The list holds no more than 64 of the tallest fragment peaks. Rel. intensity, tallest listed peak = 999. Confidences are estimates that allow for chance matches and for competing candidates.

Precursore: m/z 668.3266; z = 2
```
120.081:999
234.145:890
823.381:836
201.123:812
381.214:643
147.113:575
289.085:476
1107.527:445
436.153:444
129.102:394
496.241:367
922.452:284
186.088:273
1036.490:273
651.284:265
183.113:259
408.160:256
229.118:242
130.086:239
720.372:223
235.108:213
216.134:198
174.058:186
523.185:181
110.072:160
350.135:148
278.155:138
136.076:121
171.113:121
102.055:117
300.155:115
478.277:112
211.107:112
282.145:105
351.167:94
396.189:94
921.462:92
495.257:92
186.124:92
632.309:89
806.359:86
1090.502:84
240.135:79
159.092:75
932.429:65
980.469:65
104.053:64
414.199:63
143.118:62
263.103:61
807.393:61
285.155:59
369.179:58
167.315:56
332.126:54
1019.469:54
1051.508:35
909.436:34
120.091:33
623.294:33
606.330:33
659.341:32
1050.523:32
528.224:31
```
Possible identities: {"EVANVCNQSLMK": 0.99}
Molecular formula: C54H94N16O19S2; Theoretical neutral mass: 1334.6323 Da; Precursor error: +4.8 ppm; Explained intensity: 49%; Bonds covered: 8 of 11; From protein: Protein VAC14 homolog (Vac14, Q80WQ2); Residues whose order the peaks leave open: E1-V2, Q8-L10
Peak annotations: y7 at 823.381, a2 at 201.123, y1 at 147.113, y10 at 1107.527, y1-H2O at 129.102, b5-NH3 at 496.241, y8 at 922.452, int. AN at 186.088, y9 at 1036.490, b2 at 229.118, y1-NH3 at 130.086, y6 at 720.372, y2 at 278.155, int. VA at 171.113, a1 at 102.055, b3 at 300.155, b2-H2O at 211.107, b3-H2O at 282.145, b4-H2O at 396.189, b5-H2O at 495.257, y7-NH3 at 806.359, y10-NH3 at 1090.502, immonium M at 104.053, b4 at 414.199, int. VA-CO at 143.118, int. VAN at 285.155, y9-NH3 at 1019.469, y5 at 606.330

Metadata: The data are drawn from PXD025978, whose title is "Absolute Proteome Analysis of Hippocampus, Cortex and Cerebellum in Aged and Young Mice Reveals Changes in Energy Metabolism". The sample is from Mus musculus. Sample conditions: strain: C57BL/10J; extract: SDS lysate, MED FASP LysC and trypsin digest. Digested with trypsin. MS2 spectra: HCD, acquired on Q Exactive HF.